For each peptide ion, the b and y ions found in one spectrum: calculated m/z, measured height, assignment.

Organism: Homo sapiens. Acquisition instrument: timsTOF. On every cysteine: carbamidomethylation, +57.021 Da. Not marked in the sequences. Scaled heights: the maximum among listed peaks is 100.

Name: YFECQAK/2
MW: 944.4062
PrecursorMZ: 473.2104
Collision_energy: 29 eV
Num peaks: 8
311.139 37 b2
346.208 26 y3
506.239 32 y4
600.212 19 b4
635.282 100 y5
728.271 19 b5
782.350 74 y6
799.308 30 b6

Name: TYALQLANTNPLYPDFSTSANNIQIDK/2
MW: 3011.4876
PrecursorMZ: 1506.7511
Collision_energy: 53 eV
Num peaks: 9
577.298 79 b5
875.462 100 b8
976.510 54 b9
1002.521 81 y9
1090.553 59 b10
1103.569 55 y10
1463.753 51 b13
1549.749 46 y14
1560.806 53 b14

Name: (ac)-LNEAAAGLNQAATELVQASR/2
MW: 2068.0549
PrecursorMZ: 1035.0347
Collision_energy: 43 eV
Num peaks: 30
262.151 16 y2
270.145 41 b2
333.188 72 y3
399.187 30 b3
461.247 79 y4
470.225 39 b4
541.262 100 b5
560.315 17 y5
612.299 46 b6
669.320 63 b7
673.399 34 y6
782.404 35 b8
802.442 55 y7
896.447 32 b9
903.489 37 y8
974.527 21 y9
1024.506 29 b10
1045.564 38 y10
1095.543 23 b11
1166.580 24 b12
1173.622 70 y11
1267.628 13 b13
1287.665 23 y12
1400.749 15 y13
1457.771 21 y14
1509.754 32 b15
1528.808 26 y15
1599.845 12 y16
1608.823 22 b16
1670.882 16 y17

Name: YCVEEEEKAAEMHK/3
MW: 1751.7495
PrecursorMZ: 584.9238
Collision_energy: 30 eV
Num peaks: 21
324.101 91 b2
407.716 76 y7(2+)
415.212 52 y3
423.170 42 b3
536.758 100 y9(2+)
544.255 49 y4
569.740 65 b9(2+)
601.280 53 y10(2+)
615.292 44 y5
665.801 81 y11(2+)
681.255 88 b5
686.329 82 y6
715.335 54 y12(2+)
795.350 68 y13(2+)
810.297 20 b6
814.424 56 y7
939.340 38 b7
943.467 22 y8
1072.509 35 y9
1201.552 18 y10
1330.594 61 y11

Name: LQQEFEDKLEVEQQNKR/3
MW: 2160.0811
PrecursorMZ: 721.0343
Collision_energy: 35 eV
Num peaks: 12
242.150 50 b2
370.208 22 b3
545.315 40 y4
630.809 63 b10(2+)
673.374 57 y5
758.392 32 y12(2+)
802.417 36 y6
831.926 100 y13(2+)
896.447 67 y14(2+)
901.485 48 y7
960.477 71 y15(2+)
1018.484 16 b8

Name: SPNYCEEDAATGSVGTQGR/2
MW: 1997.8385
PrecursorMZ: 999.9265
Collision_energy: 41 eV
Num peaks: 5
461.247 78 y4
704.369 86 y7
751.272 100 b6
933.475 37 y10
1248.582 32 y13